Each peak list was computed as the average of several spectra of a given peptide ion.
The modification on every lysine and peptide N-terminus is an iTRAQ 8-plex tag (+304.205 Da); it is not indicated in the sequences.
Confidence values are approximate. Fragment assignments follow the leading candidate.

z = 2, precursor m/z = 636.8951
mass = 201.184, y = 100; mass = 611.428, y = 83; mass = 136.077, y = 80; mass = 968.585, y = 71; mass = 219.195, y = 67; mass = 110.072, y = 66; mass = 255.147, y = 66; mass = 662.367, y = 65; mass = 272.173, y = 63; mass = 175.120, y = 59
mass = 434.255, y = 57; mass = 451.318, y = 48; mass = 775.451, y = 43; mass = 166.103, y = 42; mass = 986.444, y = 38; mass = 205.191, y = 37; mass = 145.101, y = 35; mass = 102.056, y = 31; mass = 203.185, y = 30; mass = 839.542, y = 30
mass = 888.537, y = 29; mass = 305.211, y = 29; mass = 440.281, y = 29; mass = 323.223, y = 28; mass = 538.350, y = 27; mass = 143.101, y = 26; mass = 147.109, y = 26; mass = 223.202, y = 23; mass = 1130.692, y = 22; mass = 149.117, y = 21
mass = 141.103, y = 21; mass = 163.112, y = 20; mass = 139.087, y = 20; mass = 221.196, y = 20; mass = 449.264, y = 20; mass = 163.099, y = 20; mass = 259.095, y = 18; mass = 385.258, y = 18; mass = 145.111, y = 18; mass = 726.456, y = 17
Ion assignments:
102.056: Imm-E
175.120: y1
255.147: y2-NH3
272.173: y2
305.211: intact tag
385.258: y3
434.255: b1
611.428: y5
662.367: b3
726.456: y6
775.451: b4
839.542: y7
888.537: b5
Possible peptides:
1. ELDLIIPR 99%
Share of listed intensity explained: 38% | Source protein: Arabinose 5-phosphate isomerase GutQ (gutQ, P17115) | Location: 104-111 | Order taken from the database: none

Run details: Species of origin: Escherichia coli. Fragmentation was done with HCD.